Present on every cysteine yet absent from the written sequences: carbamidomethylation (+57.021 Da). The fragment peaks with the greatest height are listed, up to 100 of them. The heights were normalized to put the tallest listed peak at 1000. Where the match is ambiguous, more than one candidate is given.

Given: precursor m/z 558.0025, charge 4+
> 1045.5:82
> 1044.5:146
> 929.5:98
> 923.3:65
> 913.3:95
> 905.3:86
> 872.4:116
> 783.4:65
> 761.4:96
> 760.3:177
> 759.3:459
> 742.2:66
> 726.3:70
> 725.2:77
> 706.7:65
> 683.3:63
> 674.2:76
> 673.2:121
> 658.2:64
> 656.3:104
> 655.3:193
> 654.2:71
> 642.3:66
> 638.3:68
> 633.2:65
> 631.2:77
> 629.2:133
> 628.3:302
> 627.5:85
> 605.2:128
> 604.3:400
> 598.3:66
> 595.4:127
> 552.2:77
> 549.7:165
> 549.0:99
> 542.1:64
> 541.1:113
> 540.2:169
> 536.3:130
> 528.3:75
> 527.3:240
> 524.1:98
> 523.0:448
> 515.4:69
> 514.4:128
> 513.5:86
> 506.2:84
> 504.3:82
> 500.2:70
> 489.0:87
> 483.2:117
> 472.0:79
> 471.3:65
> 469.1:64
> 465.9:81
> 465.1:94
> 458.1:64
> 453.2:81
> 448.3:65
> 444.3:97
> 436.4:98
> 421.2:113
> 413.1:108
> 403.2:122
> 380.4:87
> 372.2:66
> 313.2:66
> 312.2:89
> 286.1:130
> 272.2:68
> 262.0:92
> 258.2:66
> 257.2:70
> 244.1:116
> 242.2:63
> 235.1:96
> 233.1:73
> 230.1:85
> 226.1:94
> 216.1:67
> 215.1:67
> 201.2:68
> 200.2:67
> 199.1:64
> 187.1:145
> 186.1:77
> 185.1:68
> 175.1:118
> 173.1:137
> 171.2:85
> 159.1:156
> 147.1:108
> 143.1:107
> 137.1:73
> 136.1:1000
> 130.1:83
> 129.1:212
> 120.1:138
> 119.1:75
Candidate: ENKDADYSVYN[Deamidated]GIMTNTHR
Probability correct: 98%
Mods: deamidation on N11 | Chemical formula: C93H141N27O35S | Precursor error: +0.2 ppm | Matched intensity: 43% | Bond coverage: 13 of 18 | Neutral mass: 2227.981 Da
Assigned peaks:
  175.1 y1
  312.2 y2
  413.1 y3
  527.3 y4
  628.3 y5
  759.3 y6
  380.4 y6^2
  929.5 y8
  1044.5 y9
  523.0 y9^2
  604.3 y10^2
  244.1 b2
  372.2 b3
  673.2 b6
  923.3 b8
  540.2 b5-H2O
  655.3 b6-H2O
  905.3 b8-H2O
  872.4 y7 or y15^2
  136.1 immonium Y
  528.3 y4 isotope
  629.2 y5 isotope
  656.3 b6-H2O isotope
  760.3 y6 isotope
  1045.5 y9 isotope

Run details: The sample material stems from Plasmodium berghei anka. Sample conditions: strain: ANKA. Fragment m/z values are accurate only to about 0.5.